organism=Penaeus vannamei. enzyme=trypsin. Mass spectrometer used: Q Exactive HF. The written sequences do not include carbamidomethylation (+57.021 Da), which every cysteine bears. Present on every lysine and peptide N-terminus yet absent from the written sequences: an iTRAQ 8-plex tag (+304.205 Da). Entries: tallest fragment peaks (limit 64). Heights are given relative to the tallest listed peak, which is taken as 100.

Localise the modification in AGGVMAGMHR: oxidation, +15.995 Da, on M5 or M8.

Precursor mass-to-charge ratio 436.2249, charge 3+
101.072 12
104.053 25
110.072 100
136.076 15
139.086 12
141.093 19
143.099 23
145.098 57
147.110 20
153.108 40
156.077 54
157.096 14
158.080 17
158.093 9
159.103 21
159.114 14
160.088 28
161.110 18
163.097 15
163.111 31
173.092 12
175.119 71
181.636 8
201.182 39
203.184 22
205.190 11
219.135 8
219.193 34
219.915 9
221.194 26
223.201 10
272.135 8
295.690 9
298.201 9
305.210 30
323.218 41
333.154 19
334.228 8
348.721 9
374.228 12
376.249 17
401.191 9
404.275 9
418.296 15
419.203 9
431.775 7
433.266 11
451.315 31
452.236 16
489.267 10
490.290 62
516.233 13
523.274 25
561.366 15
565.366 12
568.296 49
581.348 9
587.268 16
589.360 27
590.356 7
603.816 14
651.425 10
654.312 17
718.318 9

The fragment evidence, y(4) at 516.233 and y(5) at 587.268, agrees with M8 but not with M5. The modification is assigned to M8: AGGVMAGM(+15.99)HR.

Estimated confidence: very strong
What each peak is: 104.05 is Imm-M, 110.07 is Imm-H, 158.09 is y(1)-NH3, 175.12 is y(1), 305.21 is whole tag, 376.25 is b(1), 433.27 is b(2), 452.24 is y(4)-CH4SO, 490.29 is b(3), 516.23 is y(4), 523.27 is y(5)-CH4SO, 561.37 is a(4), 587.27 is y(5), 589.36 is b(4), 654.31 is y(6)-CH4SO, 718.32 is y(6)